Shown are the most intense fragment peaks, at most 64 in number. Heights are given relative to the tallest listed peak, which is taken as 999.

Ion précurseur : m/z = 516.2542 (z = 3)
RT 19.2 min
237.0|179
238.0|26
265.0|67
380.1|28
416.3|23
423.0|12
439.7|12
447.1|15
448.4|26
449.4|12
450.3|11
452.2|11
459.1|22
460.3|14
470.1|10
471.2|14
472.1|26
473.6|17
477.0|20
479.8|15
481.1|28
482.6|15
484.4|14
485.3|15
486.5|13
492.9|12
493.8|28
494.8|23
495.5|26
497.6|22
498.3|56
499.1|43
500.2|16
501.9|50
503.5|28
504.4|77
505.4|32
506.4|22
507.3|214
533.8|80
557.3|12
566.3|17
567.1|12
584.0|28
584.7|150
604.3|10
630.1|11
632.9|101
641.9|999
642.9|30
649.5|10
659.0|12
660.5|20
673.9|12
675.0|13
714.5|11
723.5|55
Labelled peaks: 237.0 -> a2+ | 265.0 -> b2+ | 380.1 -> b3+ | 416.3 -> y4+ | 481.1 -> b4+ | 533.8 -> y10++ | 584.7 -> y11++ | 632.9 -> y12-H2O++ | 641.9 -> y12++ | 723.5 -> y13++
Sequence: TYDTGIEHDVALGR [99%]
Mods: none; Elemental formula: C66H103N19O24; Theoretical neutral mass: 1545.7423 Da; Bond coverage: 5 of 13; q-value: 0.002; Measured neutral mass: 1545.741 Da

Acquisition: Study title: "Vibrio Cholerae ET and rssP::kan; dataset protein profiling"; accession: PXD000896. The specimen is from Vibrio cholerae. The sample: strain: N16961 (El Tor O1); material: culture supernatant; genotype: rssP::kan (rhombosortase VC1981 insertion mutant); medium: LB broth; fraction: gel segment 10. Digestion of the proteins employed trypsin. Note that the instrument was LTQ Orbitrap Velos. MS2 resolution: low (0.5 m/z tolerance).